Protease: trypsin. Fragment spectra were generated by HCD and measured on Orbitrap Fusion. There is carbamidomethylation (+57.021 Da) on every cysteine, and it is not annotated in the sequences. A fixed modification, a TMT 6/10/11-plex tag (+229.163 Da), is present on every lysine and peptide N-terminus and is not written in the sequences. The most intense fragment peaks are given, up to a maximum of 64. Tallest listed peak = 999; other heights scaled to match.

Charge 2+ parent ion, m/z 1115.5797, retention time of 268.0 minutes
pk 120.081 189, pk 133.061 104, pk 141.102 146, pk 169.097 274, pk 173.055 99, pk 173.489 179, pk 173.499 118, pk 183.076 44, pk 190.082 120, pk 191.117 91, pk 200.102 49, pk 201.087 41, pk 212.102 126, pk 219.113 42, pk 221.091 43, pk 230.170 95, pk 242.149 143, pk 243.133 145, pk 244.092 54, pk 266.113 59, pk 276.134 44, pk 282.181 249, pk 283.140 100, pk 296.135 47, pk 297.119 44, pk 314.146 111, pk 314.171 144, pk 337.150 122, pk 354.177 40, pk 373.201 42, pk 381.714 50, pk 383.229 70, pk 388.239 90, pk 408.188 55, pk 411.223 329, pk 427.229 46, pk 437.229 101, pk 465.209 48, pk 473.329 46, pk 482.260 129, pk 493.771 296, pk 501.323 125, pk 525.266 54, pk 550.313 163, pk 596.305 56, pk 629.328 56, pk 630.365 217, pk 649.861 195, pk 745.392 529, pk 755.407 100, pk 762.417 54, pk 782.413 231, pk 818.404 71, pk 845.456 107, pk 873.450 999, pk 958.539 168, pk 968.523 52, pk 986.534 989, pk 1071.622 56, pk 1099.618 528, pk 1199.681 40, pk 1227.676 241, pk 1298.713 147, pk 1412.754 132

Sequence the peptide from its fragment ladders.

At charge 2+, a precursor m/z of 1115.5797 gives a neutral mass of 2229.145 Da.

Reading from the C-terminal end, the y series starts at water plus a proton (19.018):
y1 133.061: +114.043 = N
y2 190.082: +57.021 = G
y3 337.150: +147.068 = F
y4 408.188: +71.038 = A
y? 818.404: +410.216 = a gap that this step does not resolve
Whole peptide (MH+) minus the last y ion: 1411.75 = a gap that this step does not resolve

Reading from the N-terminal end, the b series starts at a proton (1.007):
b2 388.239: +387.232 = a gap (could be A + S, or G + T, after taking off the terminal +229.16, in either order)
b3 501.323: +113.084 = L/I
b4 630.365: +129.042 = E
b5 745.392: +115.027 = D
b6 873.450: +128.058 = Q
b7 986.534: +113.084 = L/I
b8 1099.618: +113.084 = L/I
b9 1227.676: +128.058 = Q
b10 1298.713: +71.037 = A
b11 1412.754: +114.041 = N

So far the sequence reads <387.232>LEDQLLQAN<410.216>AFGN, with masses in place of the unread parts. I and L are not distinguished.

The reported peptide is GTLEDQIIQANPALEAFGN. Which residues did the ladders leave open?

(+229.16)-GT accounts for the 387.232 gap (calc. 387.232).
PALE accounts for the 410.216 gap (calc. 410.217).
The whole peptide comes to 2229.148 Da, against 2229.145 measured.

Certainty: 0.99
Peaks accounted for: b6 = 873.450; b7 = 986.534; b5 = 745.392; b8 = 1099.618; internal PALE = 411.223; internal PA = 169.097; internal PAL = 282.181; b9 = 1227.676; b4 = 630.365; imm. F = 120.081; a7 = 958.539; b10 = 1298.713; internal PA-CO = 141.102; internal LE = 243.133; internal ALE = 314.171; internal QI = 242.149; b11 = 1412.754; internal PALEA = 482.260; internal NP = 212.102; b3 = 501.323; y3 = 337.150; y2 = 190.082; internal QAN = 314.146; a6 = 845.456; y1 = 133.061; internal ANP = 283.140; y2-NH3 = 173.055; whole tag = 230.170; internal AF-CO = 191.117; b2 = 388.239; y8 = 818.404; a8 = 1071.622; internal PALEAF = 629.328; y4 = 408.188; internal DQ = 244.092; b7-H2O = 968.523; internal QA = 200.102; internal IQAN = 427.229; a3 = 473.329; internal AFG = 276.134; internal EA-H2O = 183.076; internal AF = 219.113; internal EA = 201.087; internal ANPA = 354.177; a9 = 1199.681